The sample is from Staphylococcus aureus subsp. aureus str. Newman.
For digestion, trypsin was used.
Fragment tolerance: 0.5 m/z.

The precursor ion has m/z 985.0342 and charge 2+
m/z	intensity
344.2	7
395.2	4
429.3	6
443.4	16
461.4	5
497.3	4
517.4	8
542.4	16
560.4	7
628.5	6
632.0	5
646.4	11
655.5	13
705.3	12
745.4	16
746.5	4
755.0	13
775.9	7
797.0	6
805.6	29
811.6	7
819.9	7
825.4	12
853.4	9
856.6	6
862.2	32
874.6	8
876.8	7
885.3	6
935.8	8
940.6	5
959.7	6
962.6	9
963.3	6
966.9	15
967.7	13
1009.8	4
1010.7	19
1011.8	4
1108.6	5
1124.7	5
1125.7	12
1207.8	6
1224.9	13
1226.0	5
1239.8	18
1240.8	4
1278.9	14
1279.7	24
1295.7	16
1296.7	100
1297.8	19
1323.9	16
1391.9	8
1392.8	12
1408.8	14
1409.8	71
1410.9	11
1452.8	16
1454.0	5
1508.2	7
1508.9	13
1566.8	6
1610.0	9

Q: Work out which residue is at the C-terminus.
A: Lysine (K)

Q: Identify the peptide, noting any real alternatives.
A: VFLTVLGNDK(+8)EVENTFK(+8) (confidence 0.99)

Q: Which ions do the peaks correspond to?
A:
443.4 b4-H2O
461.4 b4
517.4 y4
542.4 b5-H2O
560.4 b5
628.5 y5-H2O
646.4 y5
655.5 b6-H2O
745.4 y6
746.5 y6 13C
755.0 y13²⁺
805.6 y14²⁺
856.6 y7-H2O
862.2 y15²⁺
874.6 y7
935.8 y16²⁺
959.7 b9
1010.7 y8
1011.8 y8 13C
1108.6 y9-NH3
1125.7 y9
1207.8 b11-NH3
1224.9 b11
1226.0 b11 13C
1239.8 y10
1240.8 y10 13C
1279.7 y11-NH3
1296.7 y11
1297.8 y11 13C
1323.9 b12
1391.9 y12-H2O
1392.8 y12-NH3
1409.8 y12
1410.9 y12 13C
1452.8 b13
1454.0 b13 13C
1508.9 y13
1566.8 b14
1610.0 y14